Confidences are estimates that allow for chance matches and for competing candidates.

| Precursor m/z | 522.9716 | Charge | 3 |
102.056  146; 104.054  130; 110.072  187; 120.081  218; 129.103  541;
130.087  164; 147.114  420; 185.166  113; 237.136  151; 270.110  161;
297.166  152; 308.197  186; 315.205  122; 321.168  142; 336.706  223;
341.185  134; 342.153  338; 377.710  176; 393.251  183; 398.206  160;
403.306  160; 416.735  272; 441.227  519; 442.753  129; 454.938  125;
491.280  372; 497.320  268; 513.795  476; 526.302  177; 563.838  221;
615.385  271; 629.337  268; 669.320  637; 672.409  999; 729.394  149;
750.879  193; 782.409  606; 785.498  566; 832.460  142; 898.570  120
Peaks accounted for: 147.114 is y1 +K, 403.306 is y3 +KK, 615.385 is y5 +PD, 308.197 is y5++, 672.409 is y6 +G, 336.706 is y6++, 785.498 is y7 +L, 393.251 is y7++, 898.570 is y8 +I, 563.838 is y10++ +PM, 454.938 is y12+++ +HV, 342.153 is b3 +FGH, 441.227 is b4 +V, 669.320 is b6 +PM, 782.409 is b7 +I, 129.103 is y1-H2O, 130.087 is y1-NH3, 237.136 is int. HV, 270.110 is int. GPD, 341.185 is int. PDK, 398.206 is int. GPDK, 104.054 is imm M, 110.072 is imm H, 120.081 is imm F
Shortlist:
  FGHVPMILGPDKKK 99%
Mods: none; Precursor error: +11.3 ppm; Explained intensity: 69%; Cleavages seen: 9 of 13; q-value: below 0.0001; Protein: Glutamate--tRNA ligase (gltX, A0A4P6HHH1); Neutral mass: 1565.893 Da; Residues whose order the peaks leave open: F1-G2, P5-M6, P10-D11

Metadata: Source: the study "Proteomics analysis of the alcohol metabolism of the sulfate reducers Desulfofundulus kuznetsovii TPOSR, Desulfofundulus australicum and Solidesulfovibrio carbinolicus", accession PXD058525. Sample details: material: cells; genotype: wild type; treatment: electron donor: ethanol; dose: 20 mM; medium: sulfate basal medium with cobalt and vitamin B12; time: mid-exponential phase. Protease used: trypsin. Instrument = Orbitrap Exploris 480; fragmentation = HCD.